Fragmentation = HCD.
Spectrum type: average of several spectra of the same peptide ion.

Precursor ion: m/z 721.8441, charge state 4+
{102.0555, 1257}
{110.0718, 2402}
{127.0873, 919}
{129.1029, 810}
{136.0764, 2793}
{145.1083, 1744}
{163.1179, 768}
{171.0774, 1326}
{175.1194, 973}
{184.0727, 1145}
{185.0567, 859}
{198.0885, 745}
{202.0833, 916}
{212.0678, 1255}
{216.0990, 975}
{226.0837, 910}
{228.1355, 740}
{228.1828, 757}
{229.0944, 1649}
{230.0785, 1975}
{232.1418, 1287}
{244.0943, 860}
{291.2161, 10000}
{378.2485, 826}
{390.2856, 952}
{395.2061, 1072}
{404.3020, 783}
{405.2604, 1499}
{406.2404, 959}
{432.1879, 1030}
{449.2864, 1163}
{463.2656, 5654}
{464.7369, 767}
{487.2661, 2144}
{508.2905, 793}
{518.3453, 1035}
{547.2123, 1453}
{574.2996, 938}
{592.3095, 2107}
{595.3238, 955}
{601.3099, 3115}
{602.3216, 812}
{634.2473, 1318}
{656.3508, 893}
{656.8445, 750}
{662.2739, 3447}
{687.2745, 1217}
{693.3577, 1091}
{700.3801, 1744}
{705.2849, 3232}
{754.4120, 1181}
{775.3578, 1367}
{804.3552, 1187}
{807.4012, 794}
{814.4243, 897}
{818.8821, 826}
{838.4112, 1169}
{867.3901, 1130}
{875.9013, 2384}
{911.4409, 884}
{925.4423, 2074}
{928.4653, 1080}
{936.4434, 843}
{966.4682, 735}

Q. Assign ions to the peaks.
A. 291.22 is y(1) +K(itraq4), 406.24 is y(2) +D, 463.27 is y(3) +G, 592.31 is y(4) +E, 693.36 is y(5) +T, 807.40 is y(6) +N, 936.44 is y(7) +E, 487.27 is b(3) +(itraq4)-IND, 601.31 is b(4) +N, 700.38 is b(5) +V, 814.42 is b(6) +N, 928.47 is b(7) +N, 818.88 is b(13)²⁺, 875.90 is b(14)²⁺ +N, 925.44 is b(15)²⁺ +V, 574.30 is y(4)-H2O, 911.44 is b(7)-NH3, 867.39 is b(14)-NH3²⁺, 198.09 is int NT-H2O, 202.08 is int ND-CO, 216.10 is int NT, 226.08 is int EN-H2O, 229.09 is int NN, 230.08 is int ND, 244.09 is int EN, 102.06 is imm(E), 110.07 is imm(H), 145.11 is tag ion, 602.32 is b(4)+i

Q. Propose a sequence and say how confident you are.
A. {"(itraq4)-INDNVNNVNDDHQNVVENTEGDK(itraq4)": "confident"}

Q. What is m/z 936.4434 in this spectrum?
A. mz=936.4434; ion=y(7); description=the last 7 residues (ENTEGDK), charge 1+

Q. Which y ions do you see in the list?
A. y1, y2, y3, y4, y5, y6 and y7.